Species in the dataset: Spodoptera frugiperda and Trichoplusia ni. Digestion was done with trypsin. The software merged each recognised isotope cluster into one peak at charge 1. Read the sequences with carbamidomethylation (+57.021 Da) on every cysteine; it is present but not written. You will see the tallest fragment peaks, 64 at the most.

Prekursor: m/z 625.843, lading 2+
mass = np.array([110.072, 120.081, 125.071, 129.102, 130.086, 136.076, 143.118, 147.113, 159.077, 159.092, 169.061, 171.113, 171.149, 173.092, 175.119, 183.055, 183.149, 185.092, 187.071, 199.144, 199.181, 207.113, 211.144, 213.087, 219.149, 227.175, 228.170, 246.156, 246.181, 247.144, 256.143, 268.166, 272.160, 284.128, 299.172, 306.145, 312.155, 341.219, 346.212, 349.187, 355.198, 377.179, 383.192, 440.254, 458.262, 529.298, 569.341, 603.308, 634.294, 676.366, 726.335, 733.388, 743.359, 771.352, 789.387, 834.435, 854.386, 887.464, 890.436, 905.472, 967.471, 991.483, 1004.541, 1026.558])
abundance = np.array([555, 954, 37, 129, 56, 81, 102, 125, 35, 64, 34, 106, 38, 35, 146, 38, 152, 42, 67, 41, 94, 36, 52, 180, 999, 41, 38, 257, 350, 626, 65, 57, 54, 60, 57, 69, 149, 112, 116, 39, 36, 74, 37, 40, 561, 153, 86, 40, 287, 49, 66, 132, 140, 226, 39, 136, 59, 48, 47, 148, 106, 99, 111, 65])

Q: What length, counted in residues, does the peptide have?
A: It contains 12 residues.

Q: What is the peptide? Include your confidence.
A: FVVATGFAPDVK
Match probability: 0.99
Not ruled out: none found

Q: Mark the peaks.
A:
147.11 y1 +K
246.18 y2 +V
458.26 y4 +PD
529.30 y5 +A
676.37 y6 +F
733.39 y7 +G
834.44 y8 +T
905.47 y9 +A
1004.54 y10 +V
247.14 b2 +FV
346.21 b3 +V
129.10 y1-H2O
130.09 y1-NH3
228.17 y2-H2O
440.25 y4-H2O
887.46 y9-H2O
219.15 a2
143.12 internal-VA-CO
159.08 internal-TG
171.11 internal-VA
171.15 internal-VV-CO
173.09 internal-AT
185.09 internal-PD-CO
199.14 internal-VV
213.09 internal-PD
272.16 internal-VAT
306.15 internal-TGF
312.16 internal-PDV
377.18 internal-ATGF
383.19 internal-APDV
120.08 imm(F)